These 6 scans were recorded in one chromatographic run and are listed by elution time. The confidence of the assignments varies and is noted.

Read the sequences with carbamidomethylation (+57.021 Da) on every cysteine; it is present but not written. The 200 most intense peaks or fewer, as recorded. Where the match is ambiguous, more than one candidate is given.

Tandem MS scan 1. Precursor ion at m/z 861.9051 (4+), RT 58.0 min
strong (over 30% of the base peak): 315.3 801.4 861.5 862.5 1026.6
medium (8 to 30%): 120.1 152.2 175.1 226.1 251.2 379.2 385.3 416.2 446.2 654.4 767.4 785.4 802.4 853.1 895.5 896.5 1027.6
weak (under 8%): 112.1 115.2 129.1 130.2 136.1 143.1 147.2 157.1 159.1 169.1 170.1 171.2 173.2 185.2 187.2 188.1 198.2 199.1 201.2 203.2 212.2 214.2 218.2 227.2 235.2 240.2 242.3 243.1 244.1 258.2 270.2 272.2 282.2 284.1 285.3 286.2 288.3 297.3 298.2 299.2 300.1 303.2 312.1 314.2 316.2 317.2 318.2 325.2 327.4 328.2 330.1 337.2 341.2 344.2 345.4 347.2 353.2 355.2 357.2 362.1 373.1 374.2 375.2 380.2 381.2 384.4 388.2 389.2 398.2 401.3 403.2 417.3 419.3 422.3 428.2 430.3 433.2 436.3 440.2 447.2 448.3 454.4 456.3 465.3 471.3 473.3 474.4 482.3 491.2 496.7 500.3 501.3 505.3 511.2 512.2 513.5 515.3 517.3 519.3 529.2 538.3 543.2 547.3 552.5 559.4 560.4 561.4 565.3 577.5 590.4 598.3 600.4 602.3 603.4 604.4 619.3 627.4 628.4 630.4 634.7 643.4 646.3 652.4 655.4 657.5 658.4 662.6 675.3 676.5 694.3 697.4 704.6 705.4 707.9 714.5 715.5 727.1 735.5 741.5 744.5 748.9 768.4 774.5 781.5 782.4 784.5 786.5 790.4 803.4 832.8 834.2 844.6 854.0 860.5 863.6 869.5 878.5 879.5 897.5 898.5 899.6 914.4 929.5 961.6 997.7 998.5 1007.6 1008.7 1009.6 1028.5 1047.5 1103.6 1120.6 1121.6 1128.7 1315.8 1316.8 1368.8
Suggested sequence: LHQWSDQPQFGLDFDNSLSTTPQPNTWQR as its M+1 isotope 45%; else LHQWSDQPQFGLDFDN(+0.98)SLSTTPQPNTWQR 40%; else LHQWSDQPQ(+0.98)FGLDFDNSLSTTPQPNTWQR 5%; else LHQWSDQ(+0.98)PQFGLDFDNSLSTTPQPNTWQR 5%
Either deamidation, or the instrument picked a heavier isotope.
Fragment matches (top candidate):
120.1 immonium F
157.1 y1-H2O+
159.1 immonium W
175.1 y1+
251.2 b2+
303.2 y2+
362.1 b3-NH3+
379.2 b3+
380.2 b3+ iso1
465.3 y7++
471.3 y3-H2O+
496.7 b8++
547.3 b4-H2O+
565.3 b4+
590.4 y4+
652.4 b5+
767.4 b6+
784.5 y6-NH3+
801.4 y6+
802.4 y6+ iso1
895.5 b7+
896.5 b7+ iso1
929.5 y7+
1026.6 y8+
1027.6 y8+ iso1
1103.6 b9-NH3+
1120.6 b9+
1121.6 b9+ iso1

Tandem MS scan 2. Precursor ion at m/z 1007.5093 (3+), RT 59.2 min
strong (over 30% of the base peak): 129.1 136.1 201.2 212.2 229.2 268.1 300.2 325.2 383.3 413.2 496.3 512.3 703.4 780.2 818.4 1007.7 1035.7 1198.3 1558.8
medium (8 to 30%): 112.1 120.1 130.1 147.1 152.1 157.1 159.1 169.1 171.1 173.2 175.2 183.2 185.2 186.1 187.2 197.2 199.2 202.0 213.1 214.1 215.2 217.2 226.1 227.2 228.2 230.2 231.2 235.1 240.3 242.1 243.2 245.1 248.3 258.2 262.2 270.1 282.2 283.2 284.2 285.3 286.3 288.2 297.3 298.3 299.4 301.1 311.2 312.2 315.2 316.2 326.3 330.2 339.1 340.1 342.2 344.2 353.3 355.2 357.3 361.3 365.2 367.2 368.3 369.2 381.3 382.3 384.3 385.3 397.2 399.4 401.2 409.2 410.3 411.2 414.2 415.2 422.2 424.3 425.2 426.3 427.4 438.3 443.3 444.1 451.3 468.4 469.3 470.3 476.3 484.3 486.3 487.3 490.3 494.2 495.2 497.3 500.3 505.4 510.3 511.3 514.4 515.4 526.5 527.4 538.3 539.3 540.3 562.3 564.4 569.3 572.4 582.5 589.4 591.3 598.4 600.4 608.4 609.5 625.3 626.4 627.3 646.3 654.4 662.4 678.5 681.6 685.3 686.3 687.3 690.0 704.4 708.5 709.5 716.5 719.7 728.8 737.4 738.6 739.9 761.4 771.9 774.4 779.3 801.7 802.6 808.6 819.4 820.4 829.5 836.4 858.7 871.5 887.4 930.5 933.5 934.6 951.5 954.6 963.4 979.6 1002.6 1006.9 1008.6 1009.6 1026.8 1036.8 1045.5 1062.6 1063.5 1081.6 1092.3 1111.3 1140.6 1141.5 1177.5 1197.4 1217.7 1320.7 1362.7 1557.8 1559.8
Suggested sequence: DIALTIPNLPADEVPVGKDEN(+0.98)DNVEVSR 90%; else DIALTIPNLPADEVPVGKDENDN(+0.98)VEVSR 10%
Positional isomers that this scan does not fully resolve.
Modified residues: deamidation on N21
Formula: C129H210N34O49
Matched intensity: 27%
Fragment matches (top candidate):
157.1 y1-H2O+
175.2 y1+
201.2 a2+
229.2 b2+
262.2 y2+
282.2 b3-H2O+
300.2 b3+
361.3 y3+
413.2 b4+
414.2 b4+ iso1
490.3 y4+
496.3 b5-H2O+
497.3 b5-H2O+ iso1
514.4 b5+
572.4 y5-NH3+
589.4 y5+
703.4 y6+
704.4 y6+ iso1
780.2 y14++
818.4 y7+
819.4 y7+ iso1
829.5 y15++
858.7 b17++
933.5 y8+ or b9-H2O+
951.5 b9+ or y17++
1035.7 y19++
1062.6 y9+
1063.5 y9+ iso1
1177.5 y10+
1362.7 y12+
1558.8 y14+

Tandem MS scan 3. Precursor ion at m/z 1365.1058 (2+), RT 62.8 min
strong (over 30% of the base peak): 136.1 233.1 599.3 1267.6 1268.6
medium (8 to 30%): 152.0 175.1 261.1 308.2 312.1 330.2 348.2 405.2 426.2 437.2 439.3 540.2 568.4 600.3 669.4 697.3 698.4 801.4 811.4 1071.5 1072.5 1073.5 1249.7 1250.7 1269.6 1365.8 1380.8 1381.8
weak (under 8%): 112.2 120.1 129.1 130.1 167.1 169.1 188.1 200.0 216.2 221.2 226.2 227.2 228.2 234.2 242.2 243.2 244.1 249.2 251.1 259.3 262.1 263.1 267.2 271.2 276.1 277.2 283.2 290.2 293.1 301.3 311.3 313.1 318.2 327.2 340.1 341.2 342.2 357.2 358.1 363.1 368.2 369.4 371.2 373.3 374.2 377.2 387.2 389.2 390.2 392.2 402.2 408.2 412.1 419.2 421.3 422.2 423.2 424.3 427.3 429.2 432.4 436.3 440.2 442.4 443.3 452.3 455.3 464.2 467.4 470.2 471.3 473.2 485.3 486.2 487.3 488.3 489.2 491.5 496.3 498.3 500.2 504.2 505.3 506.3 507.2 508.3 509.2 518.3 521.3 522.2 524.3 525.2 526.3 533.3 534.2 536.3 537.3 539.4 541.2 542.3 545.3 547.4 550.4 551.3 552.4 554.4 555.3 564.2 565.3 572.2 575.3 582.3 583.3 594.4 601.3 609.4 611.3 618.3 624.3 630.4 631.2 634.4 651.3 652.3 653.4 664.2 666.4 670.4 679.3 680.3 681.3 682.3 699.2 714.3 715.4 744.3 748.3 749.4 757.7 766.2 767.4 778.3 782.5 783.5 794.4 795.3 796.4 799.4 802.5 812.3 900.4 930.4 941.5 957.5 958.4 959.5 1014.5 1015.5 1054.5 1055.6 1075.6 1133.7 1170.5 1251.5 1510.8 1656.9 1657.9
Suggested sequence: PYSGYENFDFEIPVGGGVSDCYTR 90%
Modified residues: only the fixed ones
Formula: C122H169N29O41S
Matched intensity: 46%
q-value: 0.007
Fragment matches:
120.1 immonium F
136.1 immonium Y
175.1 y1+
233.1 a2+
243.2 b2-H2O+
261.1 b2+
276.1 y2+
330.2 b3-H2O+
348.2 b3+
377.2 a4+
387.2 b4-H2O+
405.2 b4+
422.2 y3-NH3+
439.3 y3+
540.2 a5+
568.4 b5+
599.3 y4+
600.3 y4+ iso1
669.4 a6+
679.3 b6-H2O+
697.3 b6+
698.4 b6+ iso1
714.3 y5+
794.4 b7-NH3+
801.4 y6+
802.5 y6+ iso1
811.4 b7+
812.3 b7+ iso1
900.4 y7+
930.4 a8+
941.5 b8-NH3+
957.5 y8+
1014.5 y9+
1015.5 y9+ iso1
1054.5 y10-NH3+
1055.6 y10-NH3+ iso1
1071.5 y10+
1072.5 y10+ iso1
1073.5 b9+
1170.5 y11+
1250.7 y12-NH3+
1251.5 y12-NH3+ iso1
1267.6 y12+
1268.6 y12+ iso1
1380.8 y13+
1381.8 y13+ iso1
1656.9 y15+
1657.9 y15+ iso1

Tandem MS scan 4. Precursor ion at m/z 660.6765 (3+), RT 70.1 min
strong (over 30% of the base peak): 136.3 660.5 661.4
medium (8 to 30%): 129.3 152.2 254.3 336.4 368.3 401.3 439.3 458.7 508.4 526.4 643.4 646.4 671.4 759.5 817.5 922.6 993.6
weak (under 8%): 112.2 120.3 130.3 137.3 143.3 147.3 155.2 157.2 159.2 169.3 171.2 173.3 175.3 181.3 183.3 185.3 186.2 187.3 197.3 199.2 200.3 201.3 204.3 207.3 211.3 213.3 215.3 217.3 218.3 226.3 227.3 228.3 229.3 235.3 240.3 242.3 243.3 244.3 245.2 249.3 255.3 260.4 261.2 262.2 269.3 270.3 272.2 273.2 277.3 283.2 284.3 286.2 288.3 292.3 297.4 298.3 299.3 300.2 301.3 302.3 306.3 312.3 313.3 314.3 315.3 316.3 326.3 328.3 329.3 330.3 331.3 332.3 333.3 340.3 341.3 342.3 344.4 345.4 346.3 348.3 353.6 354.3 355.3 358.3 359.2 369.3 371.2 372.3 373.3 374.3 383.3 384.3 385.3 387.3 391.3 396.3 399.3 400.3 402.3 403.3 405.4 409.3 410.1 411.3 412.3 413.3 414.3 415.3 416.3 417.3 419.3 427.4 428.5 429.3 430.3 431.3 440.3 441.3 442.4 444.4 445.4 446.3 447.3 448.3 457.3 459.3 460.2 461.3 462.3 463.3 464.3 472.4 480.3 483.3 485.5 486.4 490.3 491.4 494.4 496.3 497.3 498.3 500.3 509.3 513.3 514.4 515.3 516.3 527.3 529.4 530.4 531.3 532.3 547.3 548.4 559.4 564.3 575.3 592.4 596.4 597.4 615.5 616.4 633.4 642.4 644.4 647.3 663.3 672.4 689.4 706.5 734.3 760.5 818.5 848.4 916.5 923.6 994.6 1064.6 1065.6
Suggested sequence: (+26.02)-VQNASYQVAAYLADEIAK 90%
Modified residues: an acetaldehyde adduct on the N-terminus
Matched intensity: 23%
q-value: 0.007
Fragment matches:
136.3 immonium Y
147.3 y1+
218.3 y2+
254.3 b2+
331.3 y3+
340.3 a3+
368.3 b3+
369.3 b3+ iso1
439.3 b4+
440.3 b4+ iso1
508.4 b5-H2O+
526.4 b5+
527.3 b5+ iso1
575.3 y5+
646.4 y6+
647.3 y6+ iso1
671.4 b6-H2O+
689.4 b6+
759.5 y7+
760.5 y7+ iso1
817.5 b7+
818.5 b7+ iso1
916.5 b8+
922.6 y8+
923.6 y8+ iso1
993.6 y9+
994.6 y9+ iso1
1064.6 y10+
1065.6 y10+ iso1

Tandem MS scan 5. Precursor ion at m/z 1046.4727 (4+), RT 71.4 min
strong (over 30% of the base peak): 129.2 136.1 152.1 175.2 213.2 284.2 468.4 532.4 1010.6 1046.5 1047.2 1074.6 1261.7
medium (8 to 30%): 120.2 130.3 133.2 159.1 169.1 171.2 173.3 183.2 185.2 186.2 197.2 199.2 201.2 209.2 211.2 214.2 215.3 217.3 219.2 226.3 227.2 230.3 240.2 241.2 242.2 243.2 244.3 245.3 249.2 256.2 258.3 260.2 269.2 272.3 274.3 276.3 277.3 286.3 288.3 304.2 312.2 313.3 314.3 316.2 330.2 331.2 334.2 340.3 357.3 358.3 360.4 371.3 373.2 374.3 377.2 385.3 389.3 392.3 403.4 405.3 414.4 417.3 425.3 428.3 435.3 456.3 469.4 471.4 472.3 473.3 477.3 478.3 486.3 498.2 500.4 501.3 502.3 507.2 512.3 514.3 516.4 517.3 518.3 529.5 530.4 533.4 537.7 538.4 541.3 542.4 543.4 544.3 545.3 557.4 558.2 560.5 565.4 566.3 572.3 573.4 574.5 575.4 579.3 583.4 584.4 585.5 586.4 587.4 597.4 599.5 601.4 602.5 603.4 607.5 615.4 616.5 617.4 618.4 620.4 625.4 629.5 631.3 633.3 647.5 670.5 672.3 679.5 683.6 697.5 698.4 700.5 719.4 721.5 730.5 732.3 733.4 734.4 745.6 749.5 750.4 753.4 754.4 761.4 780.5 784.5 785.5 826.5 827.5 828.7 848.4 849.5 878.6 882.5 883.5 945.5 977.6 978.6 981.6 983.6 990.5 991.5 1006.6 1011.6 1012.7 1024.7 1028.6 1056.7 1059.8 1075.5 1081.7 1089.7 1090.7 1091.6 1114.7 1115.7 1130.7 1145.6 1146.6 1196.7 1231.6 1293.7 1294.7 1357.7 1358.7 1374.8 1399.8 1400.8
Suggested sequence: VTGDKNPDYTGTYVFTNDFAALMSDTPDAPESNDPLM(+15.99)R as its M+1 isotope 85%; else VTGDKNPDYTGTYVFTN(+0.98)DFAALMSDTPDAPESNDPLM(+15.99)R 5%
Either deamidation, or the instrument picked a heavier isotope.
Modified residues: oxidation on M37
Formula: C180H269N45O66S2
Matched intensity: 23%
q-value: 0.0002
Fragment matches (top candidate):
120.2 immonium F
136.1 immonium Y
173.3 a2+
175.2 y1+
183.2 b2-H2O+
201.2 b2+
230.3 a3+
240.2 b3-H2O+
258.3 b3+
373.2 b4+
435.3 y3+
532.4 y4+
533.4 y4+ iso1
597.4 b6-H2O+
615.4 b6+
647.5 y5+
761.4 y6+
827.5 b8+
848.4 y7+
977.6 y8+
978.6 y8+ iso1
990.5 b9+
991.5 b9+ iso1
1074.6 y9+
1075.5 y9+ iso1
1091.6 b10+
1145.6 y10+
1146.6 y10+ iso1
1231.6 b12-H2O+
1261.7 b23++
1357.7 y12+
1358.7 y12+ iso1

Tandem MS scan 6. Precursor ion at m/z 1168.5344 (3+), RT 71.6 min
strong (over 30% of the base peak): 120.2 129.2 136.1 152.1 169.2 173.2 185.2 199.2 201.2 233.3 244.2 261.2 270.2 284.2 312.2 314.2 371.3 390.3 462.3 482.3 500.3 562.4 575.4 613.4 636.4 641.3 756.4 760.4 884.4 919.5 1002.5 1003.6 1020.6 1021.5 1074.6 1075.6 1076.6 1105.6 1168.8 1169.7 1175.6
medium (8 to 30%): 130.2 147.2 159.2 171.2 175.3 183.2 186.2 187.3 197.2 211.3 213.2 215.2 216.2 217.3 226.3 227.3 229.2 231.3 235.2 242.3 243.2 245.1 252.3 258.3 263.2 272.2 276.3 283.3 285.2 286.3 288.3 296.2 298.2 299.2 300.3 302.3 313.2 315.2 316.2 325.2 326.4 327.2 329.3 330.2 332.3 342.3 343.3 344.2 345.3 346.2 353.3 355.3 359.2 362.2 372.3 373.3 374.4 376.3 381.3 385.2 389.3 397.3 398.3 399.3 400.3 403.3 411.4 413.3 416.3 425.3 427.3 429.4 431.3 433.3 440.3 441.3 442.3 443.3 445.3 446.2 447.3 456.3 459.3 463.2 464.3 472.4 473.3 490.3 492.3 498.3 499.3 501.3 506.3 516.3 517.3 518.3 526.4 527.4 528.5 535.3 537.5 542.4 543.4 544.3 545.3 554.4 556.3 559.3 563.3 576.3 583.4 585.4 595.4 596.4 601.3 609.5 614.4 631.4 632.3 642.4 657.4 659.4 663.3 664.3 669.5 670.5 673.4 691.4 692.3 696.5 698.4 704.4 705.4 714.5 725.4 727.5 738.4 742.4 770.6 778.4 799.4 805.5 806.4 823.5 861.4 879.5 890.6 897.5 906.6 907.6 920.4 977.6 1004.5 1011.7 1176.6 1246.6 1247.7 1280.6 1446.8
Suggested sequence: DFIQHN(+0.98)YTPYEGDESFLAEATPATTELWEK 75%; else DFIQ(+0.98)HNYTPYEGDESFLAEATPATTELWEK 10%; else something unlisted 15%
Positional isomers that this scan does not fully resolve.
Fragment matches (top candidate):
120.2 immonium F
129.2 y1-H2O+
136.1 immonium Y
147.2 y1+
159.2 immonium W
235.2 a2+
258.3 y2-H2O+
263.2 b2+
276.3 y2+
376.3 b3+
462.3 y3+
575.4 y4+
704.4 y5+
738.4 b6-H2O+
756.4 b6+
805.5 y6+
806.4 y6+ iso1
897.5 y16++
906.6 y7+
919.5 b7+
920.4 b7+ iso1
977.6 y8+
1002.5 b8-H2O+
1003.6 b8-H2O+ iso1
1020.6 b8+
1021.5 b8+ iso1
1074.6 y9+
1075.6 y9+ iso1
1175.6 y10+
1176.6 y10+ iso1
1246.6 y11+
1280.6 b10+
1446.8 y13+

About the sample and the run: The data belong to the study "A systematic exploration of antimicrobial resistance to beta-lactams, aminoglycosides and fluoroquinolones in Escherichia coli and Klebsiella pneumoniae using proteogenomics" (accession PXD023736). The origin of the sample is Escherichia coli. Sample conditions: material: cell pellet; medium: Mueller-Hinton II broth; time: overnight culture. Proteolysis: trypsin. The measurements used Orbitrap Fusion Lumos as the mass spectrometer and HCD for fragmentation. The fragment scans are low resolution (about ±0.5 m/z).